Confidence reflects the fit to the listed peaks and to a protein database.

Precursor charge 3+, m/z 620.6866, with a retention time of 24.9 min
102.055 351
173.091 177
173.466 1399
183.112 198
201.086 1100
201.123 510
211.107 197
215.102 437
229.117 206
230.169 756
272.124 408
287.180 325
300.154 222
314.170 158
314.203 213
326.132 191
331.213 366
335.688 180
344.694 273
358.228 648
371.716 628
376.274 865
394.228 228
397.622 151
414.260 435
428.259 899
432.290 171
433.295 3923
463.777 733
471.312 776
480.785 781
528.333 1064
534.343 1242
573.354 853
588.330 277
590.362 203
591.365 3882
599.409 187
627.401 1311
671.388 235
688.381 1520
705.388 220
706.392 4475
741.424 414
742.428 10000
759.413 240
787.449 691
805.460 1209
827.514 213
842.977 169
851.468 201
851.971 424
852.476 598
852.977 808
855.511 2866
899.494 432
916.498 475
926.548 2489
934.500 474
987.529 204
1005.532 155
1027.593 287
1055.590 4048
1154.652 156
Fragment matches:
y1: 376.274
y2: 433.295
y3: 534.343
y4: 591.365
y5: 706.392
y6: 805.460
y7: 934.500
y8: 1005.532
b1: 358.228
b2: 471.312
b3: 528.333
b4: 627.401
b5: 742.428
b6: 855.511
b7: 926.548
b8: 1055.590
b9: 1154.652
y4-18: 573.354
y4-18^2+: 287.180
y5-18: 688.381
y5-18^2+: 344.694
y6-18: 787.449
y6-18^2+: 394.228
y7-18: 916.498
y8-18: 987.529
a4: 599.409
a6: 827.514
a8: 1027.593
int AE-28: 173.091
int AE: 201.086
int DI-28: 201.123
int VD: 215.102
int DI: 229.117
int GVD: 272.124
int DIA: 300.154
int IAE: 314.170
E immonium: 102.055
tag ion: 230.169
Rank 1: [+229.1629]-QLGVDIAEVDGTGK[+229.1629] (confident, 99%)
Modified residues: a TMT 6/10/11-plex tag on the N-terminus and a TMT 6/10/11-plex tag on K14
Elemental formula: C75[13C]8H140N18[15N]2O27
Error: -1.4 ppm
Intensity explained: 82%
Bonds covered: 13 of 13
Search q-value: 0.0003
From protein: Dihydrolipoamide acetyltransferase component of pyruvate dehydrogenase complex (CTHT_0009610, G0S0D3)
Protein positions: 201-214
Protein's organism: Chaetomium thermophilum
Residues the ladder does not order: none

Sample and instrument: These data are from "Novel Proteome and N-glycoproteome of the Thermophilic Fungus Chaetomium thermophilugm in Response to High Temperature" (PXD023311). The origin of the sample is Thermochaetoides thermophila. Experimental condition: strain: CGMCC 3.17990; material: mycelium; medium: CCM medium; time: 3 days growth; temperature: 30, 50 and 55 °C mixed in one TMT set; fraction: 11. Proteins were cut into peptides with trypsin. Acquired on Q Exactive Plus with HCD.